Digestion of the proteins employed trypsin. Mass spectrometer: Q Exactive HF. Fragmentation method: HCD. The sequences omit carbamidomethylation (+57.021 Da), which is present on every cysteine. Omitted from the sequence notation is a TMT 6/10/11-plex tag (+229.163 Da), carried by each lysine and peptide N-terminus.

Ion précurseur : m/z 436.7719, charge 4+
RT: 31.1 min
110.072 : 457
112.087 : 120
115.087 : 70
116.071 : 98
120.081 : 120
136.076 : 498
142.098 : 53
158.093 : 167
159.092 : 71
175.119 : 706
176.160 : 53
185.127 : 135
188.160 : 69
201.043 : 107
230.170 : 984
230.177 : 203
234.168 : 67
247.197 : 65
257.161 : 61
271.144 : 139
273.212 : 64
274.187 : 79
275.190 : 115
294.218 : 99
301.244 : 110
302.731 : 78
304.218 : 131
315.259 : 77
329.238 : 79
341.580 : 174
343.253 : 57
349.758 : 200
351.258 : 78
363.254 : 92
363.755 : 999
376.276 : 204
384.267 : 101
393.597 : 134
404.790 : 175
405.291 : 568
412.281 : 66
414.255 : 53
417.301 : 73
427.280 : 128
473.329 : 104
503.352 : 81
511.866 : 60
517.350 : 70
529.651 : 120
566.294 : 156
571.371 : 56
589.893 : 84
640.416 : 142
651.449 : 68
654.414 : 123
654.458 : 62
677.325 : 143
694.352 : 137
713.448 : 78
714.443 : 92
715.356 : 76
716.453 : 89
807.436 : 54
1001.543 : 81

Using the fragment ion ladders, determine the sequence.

Precursor (4+) at m/z 436.7719: neutral mass 1743.058 Da.

Series: y; read from: C-terminus; start: water plus a proton (19.018):
y1 175.119: +156.101 = R
y2 274.187: +99.068 = V
y4 566.294: +292.107 = a mass that would fit E + Y
y5 694.352: +128.058 = Q
y6 807.436: +113.084 = L/I
y8 1001.543: +194.107 = a gap consistent with P + P
Gap between the last y ion and the whole peptide (MH+): 742.52 = a mass that would fit K(+229.16) + R, after taking off the terminal +229.16

Reading, N- to C-terminus: [742.52 Da][194.107 Da]LQ[292.107 Da]VR (unresolved stretches are given as masses). L stands for leucine or isoleucine, which have the same mass.

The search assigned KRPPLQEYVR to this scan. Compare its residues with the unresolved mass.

[TMT6plex]-K[TMT6plex]R weighs 742.522, for the gap of 742.52.
PP weighs 194.106, for the gap of 194.107.
EY weighs 292.106, for the gap of 292.107.
The peptide's calculated mass is 1743.056 Da.

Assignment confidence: 99%
Fragment ions: b2-NH3++ at 363.76 | intact tag at 230.17 | y1+ at 175.12 | immonium Y at 136.08 | y1-NH3+ at 158.09 | y4+ at 566.29 | y5-NH3+ at 677.33 | y5+ at 694.35 | b6+++ at 393.60 | b7++ at 654.41 | immonium R-NH3 at 112.09 | b1++ at 294.22 | b6++ at 589.89 | y8+ at 1001.54 | y2+ at 274.19 | b5-NH3++ at 517.35 | b3-NH3++ at 412.28 | y2-NH3+ at 257.16 | y6+ at 807.44